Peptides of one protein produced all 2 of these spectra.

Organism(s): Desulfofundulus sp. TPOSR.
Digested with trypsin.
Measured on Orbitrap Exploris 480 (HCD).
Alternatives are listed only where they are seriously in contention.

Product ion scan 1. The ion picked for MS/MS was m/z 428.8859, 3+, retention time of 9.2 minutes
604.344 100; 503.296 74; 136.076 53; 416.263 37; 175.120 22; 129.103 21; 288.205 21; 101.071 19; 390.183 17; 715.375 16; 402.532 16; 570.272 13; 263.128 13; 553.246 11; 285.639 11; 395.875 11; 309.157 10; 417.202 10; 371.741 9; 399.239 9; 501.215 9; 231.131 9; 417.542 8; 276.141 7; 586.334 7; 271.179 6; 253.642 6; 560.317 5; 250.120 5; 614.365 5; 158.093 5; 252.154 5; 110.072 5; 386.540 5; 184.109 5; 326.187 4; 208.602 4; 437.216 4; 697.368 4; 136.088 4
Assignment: M(ox)KNYQTSQIR
Certainty: 99%
Explained peaks: Q immonium = 101.071 | Y immonium = 136.076 | y1-NH3+ = 158.093 | y1+ = 175.120 | y4++ = 252.154 | y2-NH3+ = 271.179 | b2+ = 276.141 | y2+ = 288.205 | b3-CH4SO+ = 326.187 | b3+ = 390.183 | y3-NH3+ = 399.239 | y3+ = 416.263 | y4+ = 503.296 | b4+ = 553.246 | y5-H2O+ = 586.334 | y5+ = 604.344 | y6-NH3+ = 715.375

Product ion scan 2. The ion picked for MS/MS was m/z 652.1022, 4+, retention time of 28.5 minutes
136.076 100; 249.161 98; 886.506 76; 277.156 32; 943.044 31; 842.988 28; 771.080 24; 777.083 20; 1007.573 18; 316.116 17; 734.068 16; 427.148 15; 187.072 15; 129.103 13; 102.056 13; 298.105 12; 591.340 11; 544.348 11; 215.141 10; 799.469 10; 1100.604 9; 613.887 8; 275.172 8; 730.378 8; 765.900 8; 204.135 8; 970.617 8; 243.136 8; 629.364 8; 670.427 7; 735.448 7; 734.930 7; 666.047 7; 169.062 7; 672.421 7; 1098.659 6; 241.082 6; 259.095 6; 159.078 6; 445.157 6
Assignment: YLEGEELSSEEIKQGLQKGVIAGK
Certainty: 99%
Explained peaks: E immonium = 102.056 | y1-H2O+ = 129.103 | Y immonium = 136.076 | internal EG-CO = 159.078 | internal EG-H2O = 169.062 | internal EG = 187.072 | y2+ = 204.135 | internal LE-CO = 215.141 | internal EE-H2O = 241.082 | internal LE = 243.136 | a2+ = 249.161 | internal EE = 259.095 | y3+ = 275.172 | b2+ = 277.156 | internal EGE-H2O = 298.105 | internal EGE = 316.116 | internal EGEE = 445.157 | y6+ = 544.348 | y17+++ = 591.340 | y12++ = 613.887 | y13++ = 670.427 | y21+++ = 734.068 | y22+++ = 777.083 | y15++ = 799.469 | y16++ = 842.988 | y17++ = 886.506 | y18++ = 943.044 | y10+ = 970.617 | y19++ = 1007.573 | y11+ = 1098.659 | y21++ = 1100.604

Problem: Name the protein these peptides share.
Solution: Elongation factor G (SAMN02745219_00901, A0A1M6DGA6, Desulfofundulus thermosubterraneus).

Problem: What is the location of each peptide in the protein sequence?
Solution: MKNYQTSQIR (1-10), YLEGEELSSEEIKQGLQKGVIAGK (225-248).

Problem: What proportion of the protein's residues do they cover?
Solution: 34 of 673 residues, which is 5%.